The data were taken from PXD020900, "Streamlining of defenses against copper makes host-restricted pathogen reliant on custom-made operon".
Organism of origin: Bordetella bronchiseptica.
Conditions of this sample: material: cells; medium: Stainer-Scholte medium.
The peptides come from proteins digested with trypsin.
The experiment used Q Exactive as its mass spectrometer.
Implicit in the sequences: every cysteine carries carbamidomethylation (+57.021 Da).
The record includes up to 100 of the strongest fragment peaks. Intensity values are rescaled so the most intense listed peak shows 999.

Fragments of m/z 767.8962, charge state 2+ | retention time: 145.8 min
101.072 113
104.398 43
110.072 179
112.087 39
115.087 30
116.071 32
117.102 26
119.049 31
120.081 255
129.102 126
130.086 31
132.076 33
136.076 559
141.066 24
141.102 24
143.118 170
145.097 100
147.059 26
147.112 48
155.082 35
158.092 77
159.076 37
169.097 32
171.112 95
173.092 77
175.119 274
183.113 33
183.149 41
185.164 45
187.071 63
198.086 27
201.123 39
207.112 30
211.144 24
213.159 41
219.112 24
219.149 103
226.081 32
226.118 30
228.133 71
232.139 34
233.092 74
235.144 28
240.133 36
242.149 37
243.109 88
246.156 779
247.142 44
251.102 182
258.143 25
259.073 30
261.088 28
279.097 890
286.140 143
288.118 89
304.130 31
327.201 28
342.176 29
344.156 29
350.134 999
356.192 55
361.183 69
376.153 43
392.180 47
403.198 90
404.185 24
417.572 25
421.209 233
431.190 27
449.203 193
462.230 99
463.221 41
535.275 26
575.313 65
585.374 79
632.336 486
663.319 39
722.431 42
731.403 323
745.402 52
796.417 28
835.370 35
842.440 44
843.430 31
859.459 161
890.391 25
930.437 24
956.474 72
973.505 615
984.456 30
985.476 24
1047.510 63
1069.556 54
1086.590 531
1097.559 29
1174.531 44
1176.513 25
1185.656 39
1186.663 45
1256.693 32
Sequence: YDAVINQVGITDAR (99%)
Modifications: none
Chemical formula: C66H107N19O23
Monoisotopic mass: 1533.7787 Da
Precursor error: -0.6 ppm
Protein's organism: Bordetella bronchiseptica
Observed mass: 1533.778 Da
Annotation: 175.119 (y1), 246.156 (y2), 361.183 (y3), 462.230 (y4), 575.313 (y5), 632.336 (y6), 731.403 (y7), 859.459 (y8), 973.505 (y9), 1086.590 (y10), 1185.656 (y11), 1256.693 (y12), 279.097 (b2), 350.134 (b3), 449.203 (b4), 158.092 (y1-NH3), 344.156 (y3-NH3), 842.440 (y8-NH3), 956.474 (y9-NH3), 1069.556 (y10-NH3), 261.088 (b2-H2O), 431.190 (b4-H2O), 251.102 (a2), 421.209 (a4), 143.118 (internal AV-CO), 159.076 (internal DA-CO), 171.112 (internal AV), 185.164 (internal VI-CO), 187.071 (internal DA), 213.159 (internal VI), 228.133 (internal IN), 243.109 (internal NQ), 286.140 (internal DAV), 288.118 (internal TDA), 327.201 (internal VIN), 342.176 (internal NQV), 356.192 (internal INQ), 101.072 (immonium Q), 112.087 (immonium R-NH3), 136.076 (immonium Y), 1186.663 (y11 isotope)